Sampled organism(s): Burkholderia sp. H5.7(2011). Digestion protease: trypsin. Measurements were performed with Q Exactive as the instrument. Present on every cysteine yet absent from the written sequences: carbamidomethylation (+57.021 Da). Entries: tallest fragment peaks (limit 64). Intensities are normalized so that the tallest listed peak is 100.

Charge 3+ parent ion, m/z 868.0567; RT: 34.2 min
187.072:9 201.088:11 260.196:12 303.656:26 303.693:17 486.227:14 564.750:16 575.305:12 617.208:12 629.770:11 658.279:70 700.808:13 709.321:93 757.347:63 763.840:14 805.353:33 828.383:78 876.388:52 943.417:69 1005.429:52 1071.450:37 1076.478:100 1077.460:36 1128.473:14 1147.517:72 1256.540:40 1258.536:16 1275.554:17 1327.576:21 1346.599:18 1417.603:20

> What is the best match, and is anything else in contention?
RDDVGDVADQGQAQAAEADDDAELK (0.99)

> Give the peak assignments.
y10 1076.478; b8 828.383; y11 1147.517; b6 658.279; b9 943.417; b7 757.347; y8 876.388; y9 1005.429; b12 1256.540; b10 1071.450; y7 805.353; b13 1327.576; y13 1346.599; y12 1275.554; b11²⁺ 564.750; y12-NH3 1258.536; b11 1128.473; b4 486.227; b15²⁺ 763.840; y2 260.196; y5 575.305; int. AE 201.088; y12-NH3²⁺ 629.770; int. AD 187.072

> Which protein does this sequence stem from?
Translation initiation factor IF-2 (infB, A0A102JV47, Burkholderia ubonensis), residues 99 to 123.

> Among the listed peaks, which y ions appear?
y2, y5, y7, y8, y9, y10, y11, y12 and y13.